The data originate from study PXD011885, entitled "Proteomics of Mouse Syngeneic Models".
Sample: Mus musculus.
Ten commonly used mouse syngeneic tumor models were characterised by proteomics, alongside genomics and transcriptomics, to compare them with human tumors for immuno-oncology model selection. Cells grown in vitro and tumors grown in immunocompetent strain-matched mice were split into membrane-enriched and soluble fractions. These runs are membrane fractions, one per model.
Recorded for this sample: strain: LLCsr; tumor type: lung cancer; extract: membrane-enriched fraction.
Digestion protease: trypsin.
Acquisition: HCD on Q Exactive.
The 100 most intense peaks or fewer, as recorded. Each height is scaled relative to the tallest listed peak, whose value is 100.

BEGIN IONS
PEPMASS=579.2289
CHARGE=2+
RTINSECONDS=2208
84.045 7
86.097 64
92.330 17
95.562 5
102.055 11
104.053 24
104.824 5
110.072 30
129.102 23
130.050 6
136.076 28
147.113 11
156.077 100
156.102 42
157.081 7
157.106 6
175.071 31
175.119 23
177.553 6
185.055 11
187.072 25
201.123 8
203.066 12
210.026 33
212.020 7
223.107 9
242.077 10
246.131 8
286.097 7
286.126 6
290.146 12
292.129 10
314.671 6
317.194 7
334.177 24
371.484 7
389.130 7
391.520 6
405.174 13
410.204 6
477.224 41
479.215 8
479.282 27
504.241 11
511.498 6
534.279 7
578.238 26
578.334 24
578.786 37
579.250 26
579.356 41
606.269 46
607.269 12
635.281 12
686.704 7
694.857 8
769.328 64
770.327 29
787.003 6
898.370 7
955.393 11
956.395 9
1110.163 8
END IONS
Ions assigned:
175.119: y(1) +R
317.194: y(3) +AA
477.224: y(4) +C[+57.0215]
606.269: y(5) +E
769.328: y(6) +Y
898.370: y(7) +E
955.393: y(8) +G
203.066: b(2) +DS
389.130: b(4) +GE
185.055: b(2)-H2O
242.077: b(3)-H2O
175.071: a(2)
84.045: E-H2O immonium
102.055: E immonium
136.076: Y immonium
607.269: y(5) isotope
770.327: y(6) isotope
956.395: y(8) isotope
Possible identities: {"DSGEYEC[+57.0215]AAR": "fairly confident"}
Precursor error: -1.9 ppm
Intensity explained: 32%
Bonds covered: 7 of 9
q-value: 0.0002
Protein match: Platelet-derived growth factor receptor alpha (Pdgfra, P26618)
Position in protein: 284-293
Organism: Mus musculus
Neutral mass: 1156.443 Da
Residues the ladder does not order: D1-S2